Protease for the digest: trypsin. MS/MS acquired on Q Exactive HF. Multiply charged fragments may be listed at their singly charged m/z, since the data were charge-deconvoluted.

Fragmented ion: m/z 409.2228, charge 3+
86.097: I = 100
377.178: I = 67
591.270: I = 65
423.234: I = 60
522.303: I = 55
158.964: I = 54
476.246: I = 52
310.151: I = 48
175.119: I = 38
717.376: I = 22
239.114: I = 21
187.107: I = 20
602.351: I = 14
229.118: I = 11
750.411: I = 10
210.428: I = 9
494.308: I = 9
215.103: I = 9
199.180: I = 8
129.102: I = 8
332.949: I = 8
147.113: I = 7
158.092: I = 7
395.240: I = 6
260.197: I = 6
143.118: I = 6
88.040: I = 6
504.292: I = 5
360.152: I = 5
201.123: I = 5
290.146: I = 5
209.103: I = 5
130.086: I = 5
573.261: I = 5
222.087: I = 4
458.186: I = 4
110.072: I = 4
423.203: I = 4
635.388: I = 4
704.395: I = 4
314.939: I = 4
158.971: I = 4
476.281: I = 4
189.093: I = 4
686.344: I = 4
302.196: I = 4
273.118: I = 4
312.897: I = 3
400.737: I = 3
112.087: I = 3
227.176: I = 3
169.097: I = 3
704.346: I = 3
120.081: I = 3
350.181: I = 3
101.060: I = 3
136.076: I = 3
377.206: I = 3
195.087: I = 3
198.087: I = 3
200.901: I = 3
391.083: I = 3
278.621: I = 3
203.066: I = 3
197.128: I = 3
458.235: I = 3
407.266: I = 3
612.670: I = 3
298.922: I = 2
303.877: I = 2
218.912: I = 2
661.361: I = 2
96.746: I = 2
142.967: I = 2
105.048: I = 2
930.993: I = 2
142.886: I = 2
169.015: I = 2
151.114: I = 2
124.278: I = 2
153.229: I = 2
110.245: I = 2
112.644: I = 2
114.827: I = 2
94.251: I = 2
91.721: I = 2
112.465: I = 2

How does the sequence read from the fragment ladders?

From precursor m/z 409.2228 and charge 3+, the neutral mass comes to 1224.647 Da.

y series | from C-terminus | start H2O + H+ (19.018):
y1 175.119: +156.101 = R
y2 290.146: +115.027 = D
y3 377.178: +87.032 = S
y4 476.246: +99.068 = V
y5 591.270: +115.024 = D
Last y -> MH+ (whole peptide): 634.38 = an unassigned stretch

b ladder (N-terminus first), start = proton (1.007):
b2 239.114: +238.107 = a mass that would fit H + T
b3 310.151: +71.037 = A
b4 423.234: +113.083 = L/I
b5 522.303: +99.069 = V
b6 635.388: +113.085 = L/I
b7 750.411: +115.023 = D

Result: (238.107 Da)ALVLDVSDR, incomplete where a mass is shown. Any L could be I.

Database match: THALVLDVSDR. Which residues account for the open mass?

TH weighs 238.107, for the gap of 238.107.
Calculated mass 1224.646 Da; observed 1224.647 Da.

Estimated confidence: 99%
Fragment matches: [(86.10, "imm L/I"), (88.04, "imm D"), (110.07, "imm H"), (112.09, "imm R-17"), (158.09, "y1-17"), (169.10, "int. VS-18"), (175.12, "y1"), (187.11, "int. VS"), (189.09, "y3^2"), (201.12, "int. LD-28"), (203.07, "int. SD"), (209.10, "int. HA"), (215.10, "int. DV"), (229.12, "int. LD"), (239.11, "b2"), (273.12, "y2-17"), (290.15, "y2"), (310.15, "b3"), (360.15, "y3-17"), (377.18, "y3"), (395.24, "a4"), (423.23, "b4"), (458.24, "y4-18"), (476.25, "y4"), (494.31, "a5"), (504.29, "b5-18"), (522.30, "b5"), (573.26, "y5-18"), (591.27, "y5"), (635.39, "b6"), (686.34, "y6-18"), (750.41, "b7")]